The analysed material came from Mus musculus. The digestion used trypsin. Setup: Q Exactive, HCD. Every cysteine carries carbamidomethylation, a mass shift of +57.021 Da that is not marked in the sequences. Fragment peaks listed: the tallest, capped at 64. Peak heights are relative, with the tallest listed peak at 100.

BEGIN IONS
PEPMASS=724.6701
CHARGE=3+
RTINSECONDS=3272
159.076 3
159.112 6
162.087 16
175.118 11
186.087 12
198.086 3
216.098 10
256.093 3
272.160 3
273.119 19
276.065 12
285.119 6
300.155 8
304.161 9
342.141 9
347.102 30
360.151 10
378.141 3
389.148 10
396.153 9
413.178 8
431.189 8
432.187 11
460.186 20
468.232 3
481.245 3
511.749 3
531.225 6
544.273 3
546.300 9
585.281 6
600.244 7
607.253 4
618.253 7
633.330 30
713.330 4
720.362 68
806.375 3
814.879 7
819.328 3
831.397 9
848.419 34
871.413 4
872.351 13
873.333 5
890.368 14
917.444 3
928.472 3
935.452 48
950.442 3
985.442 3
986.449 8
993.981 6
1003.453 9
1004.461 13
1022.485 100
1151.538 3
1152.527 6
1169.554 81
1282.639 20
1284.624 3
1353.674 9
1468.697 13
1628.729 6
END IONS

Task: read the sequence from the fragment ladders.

At charge 3+, a precursor m/z of 724.6701 gives a neutral mass of 2170.988 Da.

y series, read from the C-terminus, starting from water plus a proton (19.018):
y1 175.118: +156.100 = R
y2 304.161: +129.043 = E
y? 546.300: +242.139 = a gap (could be E + L/I, or K + N, in either order)
y? 633.330: +87.030 = S
y? 720.362: +87.032 = S
y? 848.419: +128.057 = Q
y? 935.452: +87.033 = S
y? 1022.485: +87.033 = S
y? 1169.554: +147.069 = F
y? 1282.639: +113.085 = L/I
y? 1353.674: +71.035 = A
y? 1468.697: +115.023 = D
y? 1628.729: +160.032 = C(+57.02)
Last y -> MH+ (whole peptide): 543.27 = residues not identified by this step

Here is the b series, read from the N-terminus and starting from a proton (1.007):
b? 273.119: +272.112 = residues not identified by this step
b? 360.151: +87.032 = S
b? 431.189: +71.038 = A
b? 544.273: +113.084 = L/I
b? 819.328: +275.055 = a gap (could be C(+57.02) + D, in either order)
b? 890.368: +71.040 = A
b? 1003.453: +113.085 = L/I

These singly charged ions give only part of the sequence: [272.112]SALCDALFSSQSS[242.139]ER. L is written for L/I.

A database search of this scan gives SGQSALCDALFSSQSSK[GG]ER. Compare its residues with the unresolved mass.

272.112 Da is SGQ, whose residues add up to 272.112.
242.139 Da is K[GG], whose residues add up to 242.138.
Its calculated mass is 2170.991 Da, and the precursor gives 2170.988.

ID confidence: near certain
Peaks accounted for: 175.118 y(1), 304.161 y(2), 546.300 y(3), 633.330 y(4), 720.362 y(5), 848.419 y(6), 935.452 y(7), 468.232 y(7)^2, 1022.485 y(8), 511.749 y(8)^2, 1169.554 y(9), 585.281 y(9)^2, 1282.639 y(10), 1353.674 y(11), 1468.697 y(12), 1628.729 y(13), 871.413 y(14)^2, 950.442 y(16)^2, 273.119 b(3), 360.151 b(4), 431.189 b(5), 544.273 b(6), 819.328 b(8), 890.368 b(9), 1003.453 b(10), 831.397 y(6)-NH3, 917.444 y(7)-H2O, 1151.538 y(9)-H2O, 1152.527 y(9)-NH3, 256.093 b(3)-NH3, 342.141 b(4)-H2O, 413.178 b(5)-H2O, 872.351 b(9)-H2O, 873.333 b(9)-NH3, 985.442 b(10)-H2O, 159.076 int SA, 186.087 int GQ, 198.086 int QS-H2O, 216.098 int QS, 272.160 int SAL, 276.065 int CD, 300.155 int DAL, 347.102 int CDA, 389.148 int LCD, 460.186 int ALCD